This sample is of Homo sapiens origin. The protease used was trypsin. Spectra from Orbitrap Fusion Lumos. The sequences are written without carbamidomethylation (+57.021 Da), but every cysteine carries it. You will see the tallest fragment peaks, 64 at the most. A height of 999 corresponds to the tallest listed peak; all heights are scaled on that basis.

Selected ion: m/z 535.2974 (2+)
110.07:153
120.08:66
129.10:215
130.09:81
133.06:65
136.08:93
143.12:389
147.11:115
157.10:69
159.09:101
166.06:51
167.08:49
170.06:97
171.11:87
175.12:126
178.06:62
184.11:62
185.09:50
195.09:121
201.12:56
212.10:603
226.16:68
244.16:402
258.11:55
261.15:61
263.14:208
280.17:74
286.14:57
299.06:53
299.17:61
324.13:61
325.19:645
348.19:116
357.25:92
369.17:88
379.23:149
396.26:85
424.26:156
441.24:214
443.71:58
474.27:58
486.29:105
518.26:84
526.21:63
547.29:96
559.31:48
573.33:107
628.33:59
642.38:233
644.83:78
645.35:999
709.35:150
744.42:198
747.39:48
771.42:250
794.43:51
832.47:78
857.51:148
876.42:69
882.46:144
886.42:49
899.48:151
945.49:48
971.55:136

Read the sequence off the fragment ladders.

The precursor has m/z 535.2974 and charge 2+, which gives a neutral mass of 1068.580 Da.

y series read C-terminus first; origin at water plus a proton (19.018):
y1 147.11: +128.09 = K
y2 244.16: +97.05 = P
y3 357.25: +113.09 = L/I
y4 486.29: +129.04 = E
y? 642.38: +156.09 = a mass that would fit R, or G + V
y? 771.42: +129.04 = E
y? 899.48: +128.06 = Q
Last y ion to MH+: 170.11 = a mass that would fit A + V, or G + L/I

With a proton (1.007) as the starting point, the b ladder from the N-terminus reads:
b2 171.11: +170.10 = a mass that would fit A + V, or G + L/I
b3 299.17: +128.06 = Q

What the steps support is (170.10 Da)QE(156.09 Da)ELPK; they leave the rest open. L stands for leucine or isoleucine, which have the same mass.

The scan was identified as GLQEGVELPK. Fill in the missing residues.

170.10 Da is GL, whose residues add up to 170.106.
156.09 Da is GV, whose residues add up to 156.090.
Calculated mass 1068.582 Da; observed 1068.580 Da.

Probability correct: 99%
Labelled peaks: y1 at 147.11, y2 at 244.16, y3 at 357.25, y4 at 486.29, y6 at 642.38, y7 at 771.42, y8 at 899.48, b2 at 171.11, b3 at 299.17, y1-H2O at 129.10, y1-NH3 at 130.09, y2-H2O at 226.16, y8-NH3 at 882.46, y8-H2O^2 at 441.24, a2 at 143.12, internal EGV at 286.14